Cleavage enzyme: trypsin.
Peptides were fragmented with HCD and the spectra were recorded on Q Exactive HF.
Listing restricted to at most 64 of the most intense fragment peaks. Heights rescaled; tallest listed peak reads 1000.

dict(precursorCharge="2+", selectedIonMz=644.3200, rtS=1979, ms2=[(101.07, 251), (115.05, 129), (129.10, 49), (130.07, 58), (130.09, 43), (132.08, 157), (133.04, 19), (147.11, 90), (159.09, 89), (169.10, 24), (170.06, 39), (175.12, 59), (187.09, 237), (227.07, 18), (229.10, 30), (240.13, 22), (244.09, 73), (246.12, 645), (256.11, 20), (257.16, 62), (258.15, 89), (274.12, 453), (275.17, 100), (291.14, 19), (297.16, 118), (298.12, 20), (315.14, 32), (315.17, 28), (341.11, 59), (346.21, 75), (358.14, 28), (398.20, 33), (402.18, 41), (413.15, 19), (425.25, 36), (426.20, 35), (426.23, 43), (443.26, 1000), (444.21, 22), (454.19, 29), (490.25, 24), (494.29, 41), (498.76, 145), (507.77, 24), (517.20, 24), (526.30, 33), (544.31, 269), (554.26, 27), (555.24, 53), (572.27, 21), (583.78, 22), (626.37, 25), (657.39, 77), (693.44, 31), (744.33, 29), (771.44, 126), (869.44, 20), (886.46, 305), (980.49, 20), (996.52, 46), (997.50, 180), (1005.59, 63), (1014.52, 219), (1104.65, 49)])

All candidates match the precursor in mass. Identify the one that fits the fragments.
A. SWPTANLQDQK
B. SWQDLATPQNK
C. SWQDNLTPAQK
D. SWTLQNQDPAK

C
Tally of matched b and y ions: 5 for A, 8 for B, 14 for C and 4 for D.

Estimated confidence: secure, 99%
Fragment matches: 147.11 = y1, 275.17 = y2, 346.21 = y3, 443.26 = y4, 544.31 = y5, 657.39 = y6, 771.44 = y7, 886.46 = y8, 1014.52 = y9, 507.77 = y9²⁺, 274.12 = b2, 402.18 = b3, 517.20 = b4, 744.33 = b6, 129.10 = y1-H2O, 130.09 = y1-NH3, 257.16 = y2-H2O, 258.15 = y2-NH3, 425.25 = y4-H2O, 426.23 = y4-NH3, 526.30 = y5-H2O, 869.44 = y8-NH3, 996.52 = y9-H2O, 997.50 = y9-NH3, 498.76 = y9-H2O²⁺, 256.11 = b2-H2O, 246.12 = a2, 169.10 = PA internal, 244.09 = QD internal, 297.16 = PAQ internal, 315.14 = WQ internal, 358.14 = QDN internal, 398.20 = TPAQ internal, 444.21 = DNLT internal, 101.07 = immonium Q, 159.09 = immonium W